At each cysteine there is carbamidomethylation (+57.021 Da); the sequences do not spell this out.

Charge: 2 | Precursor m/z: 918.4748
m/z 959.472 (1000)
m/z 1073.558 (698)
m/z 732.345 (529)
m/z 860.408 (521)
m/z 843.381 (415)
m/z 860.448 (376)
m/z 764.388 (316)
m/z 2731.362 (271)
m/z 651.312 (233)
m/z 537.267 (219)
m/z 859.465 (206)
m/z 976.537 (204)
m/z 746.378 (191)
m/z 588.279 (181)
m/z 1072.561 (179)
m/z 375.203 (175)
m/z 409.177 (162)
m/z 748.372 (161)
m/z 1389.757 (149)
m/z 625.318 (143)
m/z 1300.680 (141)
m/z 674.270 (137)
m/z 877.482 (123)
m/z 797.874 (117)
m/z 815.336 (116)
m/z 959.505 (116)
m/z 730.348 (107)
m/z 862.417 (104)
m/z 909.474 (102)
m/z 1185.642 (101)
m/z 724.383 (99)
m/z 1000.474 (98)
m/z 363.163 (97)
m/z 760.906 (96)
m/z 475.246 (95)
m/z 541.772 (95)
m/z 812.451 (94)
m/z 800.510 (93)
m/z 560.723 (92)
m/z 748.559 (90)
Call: EIFFNILVQGAEEAQK (90%)
Molecular formula: C84H130N20O26
Calculated mass: 1834.9465 Da
Precursor error: -6.2 ppm
Cleavages seen: 7 of 15
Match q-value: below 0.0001
Protein: Protein OS-9 (OS9, Q3MHX6)
Location: 620-635
Protein's organism: Bos taurus
Peak labels: 475.25 y4, 732.35 y7, 860.41 y8, 959.47 y9, 1072.56 y10, 1185.64 y11, 537.27 b4, 651.31 b5, 764.39 b6, 877.48 b7, 976.54 b8, 843.38 y8-NH3, 746.38 b6-H2O, 859.47 b7-H2O, 860.45 b7-NH3, 959.51 b8-NH3, 909.47 prec-H2O++

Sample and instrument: Derived from Bos taurus. Sample details: material: pool of 4 embryos; time: 4-6 cell stage. The sample was digested using trypsin. Note that the instrument was timsTOF.